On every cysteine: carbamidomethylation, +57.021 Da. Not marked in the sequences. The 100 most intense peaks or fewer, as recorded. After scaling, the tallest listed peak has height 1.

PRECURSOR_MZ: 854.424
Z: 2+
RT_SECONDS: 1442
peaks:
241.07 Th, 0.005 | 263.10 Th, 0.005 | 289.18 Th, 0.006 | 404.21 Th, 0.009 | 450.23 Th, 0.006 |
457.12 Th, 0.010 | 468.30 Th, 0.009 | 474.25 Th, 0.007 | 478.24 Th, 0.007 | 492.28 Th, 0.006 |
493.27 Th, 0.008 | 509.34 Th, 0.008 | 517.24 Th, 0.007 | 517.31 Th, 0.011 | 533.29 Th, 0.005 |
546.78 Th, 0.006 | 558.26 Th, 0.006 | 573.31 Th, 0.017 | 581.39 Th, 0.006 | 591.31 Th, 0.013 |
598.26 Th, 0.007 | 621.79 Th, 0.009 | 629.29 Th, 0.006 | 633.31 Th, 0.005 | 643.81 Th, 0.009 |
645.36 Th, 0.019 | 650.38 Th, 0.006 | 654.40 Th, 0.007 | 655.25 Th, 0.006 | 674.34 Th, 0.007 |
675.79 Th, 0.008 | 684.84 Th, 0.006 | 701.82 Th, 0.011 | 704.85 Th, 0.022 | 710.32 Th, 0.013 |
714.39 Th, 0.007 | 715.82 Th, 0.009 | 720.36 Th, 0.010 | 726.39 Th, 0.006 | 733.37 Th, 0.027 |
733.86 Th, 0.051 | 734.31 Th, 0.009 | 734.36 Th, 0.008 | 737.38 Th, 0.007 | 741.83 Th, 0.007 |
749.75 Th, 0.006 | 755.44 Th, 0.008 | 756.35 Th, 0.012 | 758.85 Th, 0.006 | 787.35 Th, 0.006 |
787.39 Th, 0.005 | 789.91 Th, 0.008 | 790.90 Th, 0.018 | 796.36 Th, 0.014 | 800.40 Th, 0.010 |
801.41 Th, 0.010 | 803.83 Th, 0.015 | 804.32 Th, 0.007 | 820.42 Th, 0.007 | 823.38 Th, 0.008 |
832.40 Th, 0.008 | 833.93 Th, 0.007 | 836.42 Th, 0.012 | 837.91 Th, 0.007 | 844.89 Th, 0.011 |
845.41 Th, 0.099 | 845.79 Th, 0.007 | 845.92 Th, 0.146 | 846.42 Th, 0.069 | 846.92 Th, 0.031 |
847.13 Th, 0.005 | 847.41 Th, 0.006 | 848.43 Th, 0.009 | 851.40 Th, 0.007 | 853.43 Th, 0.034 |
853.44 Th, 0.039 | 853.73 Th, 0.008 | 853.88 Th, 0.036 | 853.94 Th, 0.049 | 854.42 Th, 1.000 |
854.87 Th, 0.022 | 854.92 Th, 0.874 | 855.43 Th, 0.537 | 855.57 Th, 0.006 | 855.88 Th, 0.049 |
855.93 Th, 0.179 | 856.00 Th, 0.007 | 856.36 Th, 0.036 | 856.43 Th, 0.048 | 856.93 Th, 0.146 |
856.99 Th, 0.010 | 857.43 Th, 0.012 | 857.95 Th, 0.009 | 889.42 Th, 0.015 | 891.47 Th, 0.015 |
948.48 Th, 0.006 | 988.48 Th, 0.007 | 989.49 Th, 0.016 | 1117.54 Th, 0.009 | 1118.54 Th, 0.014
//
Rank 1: ELGKYEVEDQIDAAK - 0.99
Modified residues: none; Theoretical neutral mass: 1706.8363 Da; Share of listed intensity explained: 75%; Bonds covered: 11 of 14; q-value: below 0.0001
Labelled peaks:
289.18	y3
404.21	y4
517.31	y5
645.36	y6
889.42	y8
988.48	y9
1117.54	y10
704.85	y12++
733.37	y13++
789.91	y14++
591.31	b5
720.36	b6
948.48	b8
710.32	b12++
573.31	b5-H2O
643.81	b11-H2O++
701.82	b12-NH3++
845.41	p-H2O++
845.92	p-NH3++
854.42	p++
846.42	p-NH3++ isotope
846.92	p-NH3++ 2nd isotope
847.41	p-NH3++ 3rd isotope
854.92	p++ isotope
855.43	p++ 2nd isotope
855.93	p++ 3rd isotope

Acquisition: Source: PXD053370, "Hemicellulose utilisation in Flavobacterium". Organism of origin: Flavobacterium sp. F52. Experimental condition: strain: DSM2064 (UW101); material: whole cells; medium: minimal A medium with xyloglucan. enzyme=trypsin. Instrument used: Orbitrap Fusion.